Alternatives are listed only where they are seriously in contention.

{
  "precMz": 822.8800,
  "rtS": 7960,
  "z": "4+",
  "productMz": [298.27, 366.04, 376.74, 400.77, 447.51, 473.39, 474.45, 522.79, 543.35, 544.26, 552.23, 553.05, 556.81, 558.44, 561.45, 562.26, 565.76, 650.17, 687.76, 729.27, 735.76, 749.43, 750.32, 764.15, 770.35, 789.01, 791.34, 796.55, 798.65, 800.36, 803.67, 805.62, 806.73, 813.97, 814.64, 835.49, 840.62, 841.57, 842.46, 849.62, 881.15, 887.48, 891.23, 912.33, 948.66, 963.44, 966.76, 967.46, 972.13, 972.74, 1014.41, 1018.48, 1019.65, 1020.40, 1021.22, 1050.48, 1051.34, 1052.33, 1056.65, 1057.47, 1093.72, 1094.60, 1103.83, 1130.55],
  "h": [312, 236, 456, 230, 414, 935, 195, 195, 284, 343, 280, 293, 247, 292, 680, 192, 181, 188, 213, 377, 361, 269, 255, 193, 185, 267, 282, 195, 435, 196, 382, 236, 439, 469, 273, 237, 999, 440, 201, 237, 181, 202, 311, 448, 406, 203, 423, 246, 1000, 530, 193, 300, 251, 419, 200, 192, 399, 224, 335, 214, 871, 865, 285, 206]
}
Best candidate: [TMT6plex]-MGQAGS[Phospho]TISNSHAQPFDFPDDSQNAK[TMT6plex] (tentative, 45%); [TMT6plex]-MGQAGST[Phospho]ISNSHAQPFDFPDDSQNAK[TMT6plex] (speculative, 20%); [TMT6plex]-MGQAGSTIS[Phospho]NSHAQPFDFPDDSQNAK[TMT6plex] (speculative, 15%); [TMT6plex]-MGQAGSTISNS[Phospho]HAQPFDFPDDSQNAK[TMT6plex] (speculative, 10%)
Too few site-determining ions to place the modification firmly.
Protein: Gap junction alpha-1 protein (Gja1, P23242) | Species: Mus musculus | Precursor neutral mass: 3287.491 Da
Fragment annotation for the leading candidate: y2 at 447.51, y3 at 561.45, y3 iso1 at 562.26, precursor-H3PO4 4+ at 798.65, y12 2+ at 805.62, b14 2+ at 840.62, b17 2+ at 1020.40, b18 2+ at 1093.72, y8 at 1103.83

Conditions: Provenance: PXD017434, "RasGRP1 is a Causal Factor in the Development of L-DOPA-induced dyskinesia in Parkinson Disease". The sample was sourced from Mus musculus. Conditions of this sample: material: striatum; treatment: L-DOPA; extract: phosphopeptide enrichment (Fe-NTA). Proteins were cut into peptides with trypsin. The instrument in this experiment was Orbitrap Fusion; ions were fragmented by CID. Expect fragment mass errors of up to 0.5 m/z.